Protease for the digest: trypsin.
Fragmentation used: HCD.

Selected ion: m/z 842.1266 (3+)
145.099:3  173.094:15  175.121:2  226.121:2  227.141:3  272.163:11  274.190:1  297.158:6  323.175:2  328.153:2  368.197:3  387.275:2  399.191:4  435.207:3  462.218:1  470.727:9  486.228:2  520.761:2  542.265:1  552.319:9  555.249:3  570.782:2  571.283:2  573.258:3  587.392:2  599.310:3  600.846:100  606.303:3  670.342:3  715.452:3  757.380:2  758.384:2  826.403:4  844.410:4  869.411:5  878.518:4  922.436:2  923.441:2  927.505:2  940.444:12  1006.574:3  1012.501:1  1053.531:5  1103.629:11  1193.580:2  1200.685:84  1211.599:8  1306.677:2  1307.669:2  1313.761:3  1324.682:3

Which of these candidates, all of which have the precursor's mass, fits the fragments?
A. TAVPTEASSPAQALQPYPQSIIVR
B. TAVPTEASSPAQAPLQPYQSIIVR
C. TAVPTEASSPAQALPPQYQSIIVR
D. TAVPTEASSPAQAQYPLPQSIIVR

The answer is TAVPTEASSPAQALPPQYQSIIVR, option C. Match counts for b and y ions: 17 for A, 17 for B, 21 for C and 14 for D.

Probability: 99%
Labelled peaks:
145.10: a2
173.09: b2
175.12: y1
226.12: internal-PQ
272.16: b3
274.19: y2
297.16: internal-PAQ
323.18: internal-PPQ
328.15: internal-PTE
368.20: internal-PAQA
387.28: y3
399.19: internal-PTEA
552.32: y9^2
573.26: internal-PTEASS
587.39: y5
599.31: b6
600.85: y10^2
670.34: b7
715.45: y6
757.38: b8
826.40: b9-H2O
844.41: b9
878.52: y7
1006.57: y8
1012.50: b11
1103.63: y9
1193.58: b13-H2O
1200.69: y10
1211.60: b13
1306.68: b14-H2O
1307.67: b14-NH3
1313.76: y11
1324.68: b14